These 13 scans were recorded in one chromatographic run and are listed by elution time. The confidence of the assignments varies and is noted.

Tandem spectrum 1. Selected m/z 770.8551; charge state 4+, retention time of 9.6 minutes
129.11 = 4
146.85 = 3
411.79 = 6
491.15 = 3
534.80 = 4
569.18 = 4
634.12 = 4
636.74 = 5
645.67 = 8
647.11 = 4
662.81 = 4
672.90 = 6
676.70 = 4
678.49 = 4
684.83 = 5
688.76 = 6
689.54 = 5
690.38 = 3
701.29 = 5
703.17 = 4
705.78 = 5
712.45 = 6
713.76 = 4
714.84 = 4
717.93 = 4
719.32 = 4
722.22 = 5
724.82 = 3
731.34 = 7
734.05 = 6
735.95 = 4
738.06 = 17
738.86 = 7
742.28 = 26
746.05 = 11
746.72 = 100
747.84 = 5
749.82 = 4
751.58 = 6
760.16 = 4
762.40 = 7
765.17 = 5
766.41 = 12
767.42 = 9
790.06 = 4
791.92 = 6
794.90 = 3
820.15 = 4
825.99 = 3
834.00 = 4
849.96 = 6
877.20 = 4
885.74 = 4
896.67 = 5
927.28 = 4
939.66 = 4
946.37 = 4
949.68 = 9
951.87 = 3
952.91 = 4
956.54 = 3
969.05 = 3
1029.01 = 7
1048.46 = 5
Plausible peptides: none found

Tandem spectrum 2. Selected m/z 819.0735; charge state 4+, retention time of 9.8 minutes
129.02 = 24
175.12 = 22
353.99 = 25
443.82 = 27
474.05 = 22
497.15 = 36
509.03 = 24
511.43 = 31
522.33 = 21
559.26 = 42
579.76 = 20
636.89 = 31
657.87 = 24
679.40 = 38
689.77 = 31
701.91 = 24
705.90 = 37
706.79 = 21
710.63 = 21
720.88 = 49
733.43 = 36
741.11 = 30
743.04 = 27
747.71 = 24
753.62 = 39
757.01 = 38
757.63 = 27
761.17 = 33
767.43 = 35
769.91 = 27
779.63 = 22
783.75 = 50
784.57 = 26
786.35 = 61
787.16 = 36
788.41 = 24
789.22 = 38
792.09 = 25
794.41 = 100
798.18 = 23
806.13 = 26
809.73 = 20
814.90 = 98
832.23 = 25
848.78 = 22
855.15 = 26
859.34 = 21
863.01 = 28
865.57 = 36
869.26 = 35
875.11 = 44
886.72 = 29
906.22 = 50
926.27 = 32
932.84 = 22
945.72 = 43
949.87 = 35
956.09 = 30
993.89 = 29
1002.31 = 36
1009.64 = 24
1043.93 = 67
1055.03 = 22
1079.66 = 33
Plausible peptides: unassigned

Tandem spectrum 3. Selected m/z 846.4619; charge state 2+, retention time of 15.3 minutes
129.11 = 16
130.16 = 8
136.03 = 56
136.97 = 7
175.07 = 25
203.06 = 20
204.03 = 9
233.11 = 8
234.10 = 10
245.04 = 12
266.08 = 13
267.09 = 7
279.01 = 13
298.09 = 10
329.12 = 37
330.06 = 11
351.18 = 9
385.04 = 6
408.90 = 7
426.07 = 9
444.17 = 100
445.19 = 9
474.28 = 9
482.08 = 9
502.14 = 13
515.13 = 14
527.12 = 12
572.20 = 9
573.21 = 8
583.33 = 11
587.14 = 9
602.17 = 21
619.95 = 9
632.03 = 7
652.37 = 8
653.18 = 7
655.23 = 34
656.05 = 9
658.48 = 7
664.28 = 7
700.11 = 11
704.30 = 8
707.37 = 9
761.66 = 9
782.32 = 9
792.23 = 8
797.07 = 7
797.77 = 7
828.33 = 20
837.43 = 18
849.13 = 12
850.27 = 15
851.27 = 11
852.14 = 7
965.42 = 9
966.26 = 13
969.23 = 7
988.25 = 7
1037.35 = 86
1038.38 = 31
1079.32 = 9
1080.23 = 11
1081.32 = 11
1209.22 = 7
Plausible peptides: none found

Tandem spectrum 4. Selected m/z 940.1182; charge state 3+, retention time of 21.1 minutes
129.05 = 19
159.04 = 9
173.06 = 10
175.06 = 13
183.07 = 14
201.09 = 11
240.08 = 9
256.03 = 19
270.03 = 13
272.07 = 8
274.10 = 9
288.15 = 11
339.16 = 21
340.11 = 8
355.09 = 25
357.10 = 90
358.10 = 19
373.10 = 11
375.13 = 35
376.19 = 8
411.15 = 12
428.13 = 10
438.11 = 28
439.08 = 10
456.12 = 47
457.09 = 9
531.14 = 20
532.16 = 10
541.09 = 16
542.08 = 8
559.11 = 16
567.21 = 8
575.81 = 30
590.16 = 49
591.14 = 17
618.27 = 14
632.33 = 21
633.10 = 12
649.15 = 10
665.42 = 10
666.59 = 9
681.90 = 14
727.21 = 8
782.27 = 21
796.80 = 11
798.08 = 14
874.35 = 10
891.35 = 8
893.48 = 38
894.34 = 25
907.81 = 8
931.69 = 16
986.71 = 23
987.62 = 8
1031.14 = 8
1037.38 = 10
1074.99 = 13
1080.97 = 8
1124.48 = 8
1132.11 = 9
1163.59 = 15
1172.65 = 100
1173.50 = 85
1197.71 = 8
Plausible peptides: no peptide assigned

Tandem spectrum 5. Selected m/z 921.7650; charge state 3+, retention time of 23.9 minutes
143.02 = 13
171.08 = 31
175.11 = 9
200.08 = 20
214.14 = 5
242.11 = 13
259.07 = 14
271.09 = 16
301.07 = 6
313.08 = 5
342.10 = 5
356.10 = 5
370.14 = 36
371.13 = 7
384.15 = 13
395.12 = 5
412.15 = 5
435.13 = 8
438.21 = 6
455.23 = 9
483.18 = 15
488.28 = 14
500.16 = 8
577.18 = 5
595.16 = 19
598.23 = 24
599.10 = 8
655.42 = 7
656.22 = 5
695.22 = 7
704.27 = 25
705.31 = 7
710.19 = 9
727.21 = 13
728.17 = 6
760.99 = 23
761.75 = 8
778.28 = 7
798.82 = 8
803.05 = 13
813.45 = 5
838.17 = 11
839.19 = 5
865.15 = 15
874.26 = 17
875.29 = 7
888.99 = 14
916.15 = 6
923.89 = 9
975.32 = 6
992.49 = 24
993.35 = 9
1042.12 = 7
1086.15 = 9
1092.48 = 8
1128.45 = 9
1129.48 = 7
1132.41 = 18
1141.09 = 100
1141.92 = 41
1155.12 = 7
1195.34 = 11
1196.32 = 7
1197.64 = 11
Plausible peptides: no reliable match

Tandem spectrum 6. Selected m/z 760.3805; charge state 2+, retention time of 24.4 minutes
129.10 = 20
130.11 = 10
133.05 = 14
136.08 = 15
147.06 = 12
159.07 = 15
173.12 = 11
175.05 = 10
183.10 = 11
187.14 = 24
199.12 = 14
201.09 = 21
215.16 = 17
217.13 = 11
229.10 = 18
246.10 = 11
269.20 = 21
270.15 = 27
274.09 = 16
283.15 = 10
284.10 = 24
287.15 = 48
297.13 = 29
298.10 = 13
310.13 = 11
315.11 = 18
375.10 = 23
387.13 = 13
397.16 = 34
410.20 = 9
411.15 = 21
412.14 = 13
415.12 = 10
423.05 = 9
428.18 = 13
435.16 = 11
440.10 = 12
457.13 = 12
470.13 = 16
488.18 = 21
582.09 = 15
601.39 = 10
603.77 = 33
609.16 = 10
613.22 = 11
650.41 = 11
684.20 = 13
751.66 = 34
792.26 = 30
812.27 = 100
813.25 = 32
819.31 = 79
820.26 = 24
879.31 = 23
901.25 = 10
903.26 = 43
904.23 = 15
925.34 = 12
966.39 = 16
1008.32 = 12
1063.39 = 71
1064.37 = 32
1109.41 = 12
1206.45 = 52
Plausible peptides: no peptide assigned

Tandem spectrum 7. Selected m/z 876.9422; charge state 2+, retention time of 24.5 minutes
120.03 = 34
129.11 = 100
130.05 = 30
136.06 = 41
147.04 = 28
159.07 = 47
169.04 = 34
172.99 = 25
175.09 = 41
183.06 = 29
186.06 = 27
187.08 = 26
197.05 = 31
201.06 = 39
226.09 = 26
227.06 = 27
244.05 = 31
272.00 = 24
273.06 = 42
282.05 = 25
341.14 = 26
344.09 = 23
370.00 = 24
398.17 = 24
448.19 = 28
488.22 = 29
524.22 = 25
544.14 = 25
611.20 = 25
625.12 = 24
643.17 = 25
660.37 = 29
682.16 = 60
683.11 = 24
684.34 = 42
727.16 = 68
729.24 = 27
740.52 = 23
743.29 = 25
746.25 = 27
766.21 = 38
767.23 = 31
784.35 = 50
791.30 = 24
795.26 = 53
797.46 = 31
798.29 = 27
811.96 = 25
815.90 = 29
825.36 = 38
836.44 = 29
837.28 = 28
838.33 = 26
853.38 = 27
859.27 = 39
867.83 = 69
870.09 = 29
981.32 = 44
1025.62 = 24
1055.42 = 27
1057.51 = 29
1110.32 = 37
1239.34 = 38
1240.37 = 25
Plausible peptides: no confident match

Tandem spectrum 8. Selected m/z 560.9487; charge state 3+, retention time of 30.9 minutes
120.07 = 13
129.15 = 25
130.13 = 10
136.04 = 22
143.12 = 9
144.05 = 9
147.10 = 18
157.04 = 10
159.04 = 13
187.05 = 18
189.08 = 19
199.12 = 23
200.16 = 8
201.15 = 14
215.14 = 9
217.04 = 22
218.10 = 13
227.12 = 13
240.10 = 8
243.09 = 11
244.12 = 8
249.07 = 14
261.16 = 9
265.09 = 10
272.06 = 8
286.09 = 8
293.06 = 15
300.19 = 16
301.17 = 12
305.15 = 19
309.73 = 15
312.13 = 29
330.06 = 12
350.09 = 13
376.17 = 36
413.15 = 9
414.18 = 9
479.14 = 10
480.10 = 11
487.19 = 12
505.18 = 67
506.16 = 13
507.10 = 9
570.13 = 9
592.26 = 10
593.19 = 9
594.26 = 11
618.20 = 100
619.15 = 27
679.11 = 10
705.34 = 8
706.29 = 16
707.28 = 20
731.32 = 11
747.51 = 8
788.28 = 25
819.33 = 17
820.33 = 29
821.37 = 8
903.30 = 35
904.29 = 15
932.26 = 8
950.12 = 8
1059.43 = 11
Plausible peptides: unassigned

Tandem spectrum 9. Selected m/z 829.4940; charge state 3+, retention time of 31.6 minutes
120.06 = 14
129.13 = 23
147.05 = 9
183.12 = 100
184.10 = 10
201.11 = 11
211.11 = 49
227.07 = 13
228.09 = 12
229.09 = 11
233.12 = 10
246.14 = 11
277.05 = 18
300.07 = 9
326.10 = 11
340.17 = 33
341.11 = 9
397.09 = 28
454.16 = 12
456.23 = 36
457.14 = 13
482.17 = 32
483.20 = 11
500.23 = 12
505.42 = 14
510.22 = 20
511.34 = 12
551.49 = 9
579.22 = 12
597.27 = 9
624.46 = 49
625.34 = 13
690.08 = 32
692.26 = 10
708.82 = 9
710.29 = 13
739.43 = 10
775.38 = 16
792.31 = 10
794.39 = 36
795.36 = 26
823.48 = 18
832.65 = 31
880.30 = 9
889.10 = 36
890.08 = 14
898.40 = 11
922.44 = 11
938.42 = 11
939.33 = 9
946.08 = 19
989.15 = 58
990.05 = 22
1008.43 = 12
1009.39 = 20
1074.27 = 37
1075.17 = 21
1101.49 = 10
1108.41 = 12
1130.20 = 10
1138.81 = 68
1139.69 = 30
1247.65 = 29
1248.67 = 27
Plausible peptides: unassigned

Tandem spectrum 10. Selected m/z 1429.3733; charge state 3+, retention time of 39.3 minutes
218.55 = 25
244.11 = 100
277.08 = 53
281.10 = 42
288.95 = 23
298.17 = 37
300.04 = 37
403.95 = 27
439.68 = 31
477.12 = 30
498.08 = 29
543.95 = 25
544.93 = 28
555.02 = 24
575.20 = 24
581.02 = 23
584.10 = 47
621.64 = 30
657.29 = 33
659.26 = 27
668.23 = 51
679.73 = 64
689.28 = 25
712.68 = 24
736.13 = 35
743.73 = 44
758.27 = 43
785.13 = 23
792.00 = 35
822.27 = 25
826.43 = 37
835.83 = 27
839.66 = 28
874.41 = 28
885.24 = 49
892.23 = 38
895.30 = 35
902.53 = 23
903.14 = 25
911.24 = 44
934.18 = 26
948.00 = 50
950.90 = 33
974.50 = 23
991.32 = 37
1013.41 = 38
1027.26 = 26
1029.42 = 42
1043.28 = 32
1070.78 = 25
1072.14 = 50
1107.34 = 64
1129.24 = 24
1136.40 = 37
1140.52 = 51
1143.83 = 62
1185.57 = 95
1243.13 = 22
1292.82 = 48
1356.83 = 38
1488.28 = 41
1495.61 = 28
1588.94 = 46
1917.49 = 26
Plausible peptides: unknown

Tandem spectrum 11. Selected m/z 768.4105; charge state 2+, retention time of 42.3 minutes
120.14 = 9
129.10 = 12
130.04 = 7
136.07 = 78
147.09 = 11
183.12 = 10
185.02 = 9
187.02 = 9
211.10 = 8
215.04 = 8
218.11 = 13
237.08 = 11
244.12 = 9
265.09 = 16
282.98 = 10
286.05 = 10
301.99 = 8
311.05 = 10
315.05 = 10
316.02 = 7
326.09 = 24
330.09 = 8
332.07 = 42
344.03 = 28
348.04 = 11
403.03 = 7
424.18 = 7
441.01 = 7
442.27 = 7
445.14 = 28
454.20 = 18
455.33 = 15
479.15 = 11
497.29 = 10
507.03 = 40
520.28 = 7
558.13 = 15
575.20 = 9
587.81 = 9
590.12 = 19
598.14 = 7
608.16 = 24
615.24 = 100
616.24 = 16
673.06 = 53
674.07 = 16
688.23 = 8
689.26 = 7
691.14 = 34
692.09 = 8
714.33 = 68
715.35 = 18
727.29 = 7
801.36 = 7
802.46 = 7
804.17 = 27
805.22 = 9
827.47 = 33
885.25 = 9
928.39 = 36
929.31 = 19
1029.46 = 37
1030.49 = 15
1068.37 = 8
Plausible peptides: unassigned

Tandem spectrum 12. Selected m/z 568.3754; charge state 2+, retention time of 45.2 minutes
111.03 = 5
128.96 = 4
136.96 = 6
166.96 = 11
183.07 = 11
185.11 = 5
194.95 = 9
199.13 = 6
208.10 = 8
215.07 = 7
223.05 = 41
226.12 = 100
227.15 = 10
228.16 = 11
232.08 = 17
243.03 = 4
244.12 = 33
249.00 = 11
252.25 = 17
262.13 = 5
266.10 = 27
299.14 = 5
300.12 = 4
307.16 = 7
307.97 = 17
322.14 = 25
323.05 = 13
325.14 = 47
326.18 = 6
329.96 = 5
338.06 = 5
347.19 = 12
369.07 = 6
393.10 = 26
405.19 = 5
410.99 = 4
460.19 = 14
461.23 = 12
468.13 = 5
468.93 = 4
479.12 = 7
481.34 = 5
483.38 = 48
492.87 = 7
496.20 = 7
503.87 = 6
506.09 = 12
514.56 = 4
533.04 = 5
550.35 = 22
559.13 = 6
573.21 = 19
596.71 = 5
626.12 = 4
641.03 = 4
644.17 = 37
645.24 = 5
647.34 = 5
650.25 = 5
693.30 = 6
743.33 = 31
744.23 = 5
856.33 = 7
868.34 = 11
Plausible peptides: unknown

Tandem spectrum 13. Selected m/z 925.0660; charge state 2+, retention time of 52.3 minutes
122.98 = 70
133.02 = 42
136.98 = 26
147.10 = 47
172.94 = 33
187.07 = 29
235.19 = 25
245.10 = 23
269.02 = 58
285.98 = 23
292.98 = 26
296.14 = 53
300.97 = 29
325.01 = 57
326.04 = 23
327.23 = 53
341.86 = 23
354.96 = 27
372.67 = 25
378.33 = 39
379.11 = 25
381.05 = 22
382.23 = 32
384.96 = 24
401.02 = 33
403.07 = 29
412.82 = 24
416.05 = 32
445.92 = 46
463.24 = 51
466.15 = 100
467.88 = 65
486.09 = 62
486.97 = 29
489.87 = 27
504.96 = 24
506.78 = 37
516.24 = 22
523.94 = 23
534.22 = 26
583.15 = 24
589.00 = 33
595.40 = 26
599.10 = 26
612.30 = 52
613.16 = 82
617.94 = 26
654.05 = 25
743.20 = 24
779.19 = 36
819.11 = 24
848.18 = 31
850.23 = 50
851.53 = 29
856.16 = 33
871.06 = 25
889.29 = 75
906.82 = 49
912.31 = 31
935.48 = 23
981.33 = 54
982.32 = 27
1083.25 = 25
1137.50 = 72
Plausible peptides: none found

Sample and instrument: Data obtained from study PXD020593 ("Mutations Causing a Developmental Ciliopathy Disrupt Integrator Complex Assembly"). The study's record names Drosophila melanogaster and Homo sapiens. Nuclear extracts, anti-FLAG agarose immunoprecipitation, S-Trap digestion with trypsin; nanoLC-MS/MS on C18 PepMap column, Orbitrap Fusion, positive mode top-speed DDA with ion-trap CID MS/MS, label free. The sample: strain: S2. Cleaved with trypsin. The spectra were recorded on Orbitrap Fusion. Fragment m/z values are accurate only to about 0.5.